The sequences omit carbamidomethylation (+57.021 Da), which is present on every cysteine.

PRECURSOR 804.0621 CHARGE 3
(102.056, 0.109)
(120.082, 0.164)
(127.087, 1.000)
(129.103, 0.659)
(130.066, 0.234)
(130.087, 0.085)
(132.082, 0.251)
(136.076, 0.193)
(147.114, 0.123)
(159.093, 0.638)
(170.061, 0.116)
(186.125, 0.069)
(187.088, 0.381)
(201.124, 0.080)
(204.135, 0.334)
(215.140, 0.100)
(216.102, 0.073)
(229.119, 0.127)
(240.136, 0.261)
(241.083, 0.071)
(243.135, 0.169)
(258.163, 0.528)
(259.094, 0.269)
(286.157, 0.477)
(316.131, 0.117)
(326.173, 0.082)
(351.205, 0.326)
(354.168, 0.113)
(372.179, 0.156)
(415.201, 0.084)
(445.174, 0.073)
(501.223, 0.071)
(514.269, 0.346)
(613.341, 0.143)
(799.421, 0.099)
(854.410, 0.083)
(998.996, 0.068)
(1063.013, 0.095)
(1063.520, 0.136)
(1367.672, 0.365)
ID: VWEELEEKPLDDQWVYFGK, almost certain
Molecular formula: C114H160N24O34
Theoretical neutral mass: 2409.1529 Da
Bond coverage: 9 of 18
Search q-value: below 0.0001
Protein match: NADH dehydrogenase [ubiquinone] 1 alpha subcomplex subunit MCI4 (MCI4, Q5A995)
Measured neutral mass: 2409.164 Da
Stretches of unproven order: V1-W2, E4-K8, P9-Q13
Marked peaks:
m/z 102.056: imm(E)
m/z 120.082: imm(F)
m/z 129.103: y(1)-H2O
m/z 130.087: y(1)-NH3
m/z 136.076: imm(Y)
m/z 147.114: y(1)
m/z 159.093: imm(W)
m/z 186.125: y(2)-H2O
m/z 201.124: internal-LD-CO
m/z 204.135: y(2)
m/z 215.140: internal-EL-CO
m/z 229.119: internal-LD
m/z 241.083: internal-EE-H2O
m/z 243.135: internal-EL
m/z 258.163: a(2)
m/z 259.094: internal-EE
m/z 286.157: b(2)
m/z 316.131: internal-WE
m/z 326.173: internal-PLD
m/z 351.205: y(3)
m/z 354.168: internal-EEL-H2O
m/z 372.179: internal-EEL
m/z 415.201: b(3)
m/z 445.174: internal-WEE
m/z 501.223: internal-EELE
m/z 514.269: y(4)
m/z 613.341: y(5)
m/z 799.421: y(6)
m/z 1063.013: y(17)++
m/z 1063.520: y(17)++ M+1
m/z 1367.672: y(11)

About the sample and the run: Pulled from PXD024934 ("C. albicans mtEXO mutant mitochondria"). The sample was prepared from Candida albicans. The study examines how loss of the main mitochondrial RNA-degrading complex (mtEXO) changes the mitochondrial proteome of Candida albicans. Proteins from mitochondria isolated from mutant and control strains were compared by LC-MS/MS. Recorded for this sample: material: isolated mitochondria; extract: FASP trypsin digest. Cleaved with trypsin. How were the spectra acquired? On LTQ Orbitrap Elite, using HCD.